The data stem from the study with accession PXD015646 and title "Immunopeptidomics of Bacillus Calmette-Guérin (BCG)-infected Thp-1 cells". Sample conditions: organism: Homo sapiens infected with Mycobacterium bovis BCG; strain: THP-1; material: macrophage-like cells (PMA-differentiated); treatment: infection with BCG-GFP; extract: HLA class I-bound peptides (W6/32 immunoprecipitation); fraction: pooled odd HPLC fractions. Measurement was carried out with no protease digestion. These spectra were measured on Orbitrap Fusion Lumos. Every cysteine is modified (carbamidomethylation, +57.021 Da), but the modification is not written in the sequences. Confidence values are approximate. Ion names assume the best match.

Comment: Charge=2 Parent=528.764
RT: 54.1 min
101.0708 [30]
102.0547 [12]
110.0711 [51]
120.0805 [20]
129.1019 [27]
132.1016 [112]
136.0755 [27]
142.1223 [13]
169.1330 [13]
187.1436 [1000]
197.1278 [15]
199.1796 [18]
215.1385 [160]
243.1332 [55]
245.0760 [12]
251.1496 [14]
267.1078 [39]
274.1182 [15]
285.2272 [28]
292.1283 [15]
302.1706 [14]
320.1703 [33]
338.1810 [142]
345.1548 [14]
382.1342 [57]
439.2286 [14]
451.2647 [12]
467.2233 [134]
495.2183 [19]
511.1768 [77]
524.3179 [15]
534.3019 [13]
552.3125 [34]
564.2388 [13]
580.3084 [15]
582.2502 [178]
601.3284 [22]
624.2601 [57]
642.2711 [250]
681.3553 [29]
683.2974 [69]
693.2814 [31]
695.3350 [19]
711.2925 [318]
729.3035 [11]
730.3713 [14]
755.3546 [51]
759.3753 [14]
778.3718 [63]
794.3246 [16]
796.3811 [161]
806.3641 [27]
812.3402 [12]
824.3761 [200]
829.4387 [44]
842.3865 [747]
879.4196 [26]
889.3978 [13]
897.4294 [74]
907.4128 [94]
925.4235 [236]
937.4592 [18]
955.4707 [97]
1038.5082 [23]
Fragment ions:
102.0547  E immonium
110.0711  H immonium
132.1016  y1
187.1436  a2
197.1278  b2-H2O
215.1385  b2
243.1332  y2-H2O
245.0760  internal ED
251.1496  internal LH
267.1078  internal HE
302.1706  b3
320.1703  internal SLH-H2O
338.1810  internal SLH
382.1342  internal HED
451.2647  internal LSLH
467.2233  internal SLHE
495.2183  internal LHED
511.1768  internal HEDE
524.3179  a5
534.3019  b5-H2O
552.3125  b5
624.2601  y5-H2O
642.2711  y5
681.3553  b6
755.3546  y6
778.3718  b7-H2O
796.3811  b7
824.3761  y7-H2O
842.3865  y7
897.4294  a8
907.4128  b8-H2O
925.4235  b8
937.4592  y8-H2O
955.4707  y8
Rank 1: TLSLHEDEL
Confidence in the match: 99%
Runners-up: -
Formula: C45H73N11O18 | Calculated mass: 1055.5135 Da | Share of listed intensity explained: 79% | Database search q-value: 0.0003 | Measured neutral mass: 1055.513 Da